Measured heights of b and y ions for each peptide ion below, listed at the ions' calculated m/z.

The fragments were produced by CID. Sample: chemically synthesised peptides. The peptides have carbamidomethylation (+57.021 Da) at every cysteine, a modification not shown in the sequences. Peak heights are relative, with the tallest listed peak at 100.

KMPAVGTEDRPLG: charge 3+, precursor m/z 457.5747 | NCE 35
<peaks>
260.143/16 [b2]
286.176/16 [y3]
343.677/21 [y6++]
357.195/11 [b3]
394.201/16 [y7++]
407.710/42 [b8++]
422.712/42 [y8++]
428.233/26 [b4]
442.277/21 [y4]
465.223/5 [b9++]
527.301/53 [b5]
543.274/47 [b10++]
556.291/16 [y11++]
557.304/100 [y5]
584.323/21 [b6]
621.811/11 [y12++]
648.342/58 [b12++]
685.370/11 [b7]
686.347/32 [y6]
</peaks>

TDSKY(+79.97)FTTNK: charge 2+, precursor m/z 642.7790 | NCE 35
<peaks>
217.082/2 [b2]
261.156/3 [y2]
304.114/1 [b3]
362.203/3 [y3]
427.178/1 [y6++]
432.209/1 [b4]
463.251/5 [y4]
491.226/5 [y7++]
512.705/3 [b8++]
534.742/100 [y8++]
569.726/3 [b9++]
592.255/8 [y9++]
610.320/21 [y5]
675.239/3 [b5]
822.307/6 [b6]
853.349/14 [y6]
923.355/5 [b7]
981.444/2 [y7]
1024.402/4 [b8]
1068.476/4 [y8]
1138.445/6 [b9]
</peaks>

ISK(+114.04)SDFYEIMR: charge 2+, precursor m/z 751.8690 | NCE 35
<peaks>
306.159/12 [y2]
356.178/1 [y5++]
419.243/12 [y3]
443.261/16 [b3]
530.293/6 [b4]
548.286/17 [y4]
645.320/10 [b5]
651.811/87 [y9++]
664.813/2 [b10++]
695.327/100 [y10++]
711.349/23 [y5]
792.389/7 [b6]
858.418/24 [y6]
955.452/7 [b7]
973.445/26 [y7]
1060.477/63 [y8]
1084.495/10 [b8]
1197.579/9 [b9]
1302.615/3 [y9]
1328.619/6 [b10]
1389.647/1 [y10]
</peaks>

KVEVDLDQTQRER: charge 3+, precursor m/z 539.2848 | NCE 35
<peaks>
175.119/3 [y1]
228.171/2 [b2]
357.213/1 [b3]
400.213/5 [b7++]
409.217/29 [y6++]
456.282/2 [b4]
460.263/1 [y3]
464.243/2 [b8++]
466.731/2 [y7++]
523.273/25 [y8++]
571.309/5 [b5]
580.786/9 [y9++]
630.321/15 [y10++]
656.846/1 [b11++]
694.842/45 [y11++]
721.368/7 [b12++]
744.376/100 [y12++]
799.420/6 [b7]
817.427/1 [y6]
</peaks>